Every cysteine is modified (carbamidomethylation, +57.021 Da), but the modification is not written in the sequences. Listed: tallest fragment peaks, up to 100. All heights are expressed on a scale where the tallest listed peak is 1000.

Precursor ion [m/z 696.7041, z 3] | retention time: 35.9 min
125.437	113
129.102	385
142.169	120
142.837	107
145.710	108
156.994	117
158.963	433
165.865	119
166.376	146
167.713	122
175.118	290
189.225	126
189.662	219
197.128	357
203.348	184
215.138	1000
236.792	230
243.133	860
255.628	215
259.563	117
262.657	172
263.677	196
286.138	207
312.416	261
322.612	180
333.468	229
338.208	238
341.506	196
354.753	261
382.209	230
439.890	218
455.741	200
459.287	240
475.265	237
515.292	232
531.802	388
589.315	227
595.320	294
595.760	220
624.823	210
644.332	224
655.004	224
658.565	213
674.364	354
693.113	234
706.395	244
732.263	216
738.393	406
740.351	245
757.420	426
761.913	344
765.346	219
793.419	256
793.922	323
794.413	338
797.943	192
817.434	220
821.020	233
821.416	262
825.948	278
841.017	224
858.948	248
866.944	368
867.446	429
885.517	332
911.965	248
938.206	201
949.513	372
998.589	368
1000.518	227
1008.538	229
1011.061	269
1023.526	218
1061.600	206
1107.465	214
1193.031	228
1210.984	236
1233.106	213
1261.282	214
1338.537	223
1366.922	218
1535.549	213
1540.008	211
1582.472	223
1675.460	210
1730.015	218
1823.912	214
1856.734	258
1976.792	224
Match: ELLEQQGIDIKLEM[+15.9949]EKR, 0.99
Mods: oxidation on M14
Calculated monoisotopic mass: 2087.0933 Da
Matched intensity: 34%
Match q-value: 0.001
Species: Homo sapiens
Order not fixed by the main ion series: E1-L2, E4-Q5, G7-I8, L12-K16
Peak labels: 175.118 -> y1 | 821.416 -> y6 | 949.513 -> y7 | 475.265 -> y7 2+ | 531.802 -> y8 2+ | 589.315 -> y9 2+ | 674.364 -> y11 2+ | 738.393 -> y12 2+ | 866.944 -> y14 2+ | 243.133 -> b2 | 515.292 -> y4-CH4SO | 644.332 -> y5-CH4SO | 757.420 -> y6-CH4SO | 885.517 -> y7-CH4SO | 706.395 -> y12-CH4SO 2+ | 793.419 -> y13-H2O 2+ | 793.922 -> y13-NH3 2+ | 338.208 -> b3-H2O | 215.138 -> a2 | 286.138 -> internal GID | 867.446 -> y14 2+ iso1

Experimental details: The sample derives from Homo sapiens. Sample conditions: material: purified recombinant KIF1C-GFP; treatment: none (KIF1C alone); salt: 150 mM NaCl. Protease used: trypsin. The data come from Orbitrap Fusion.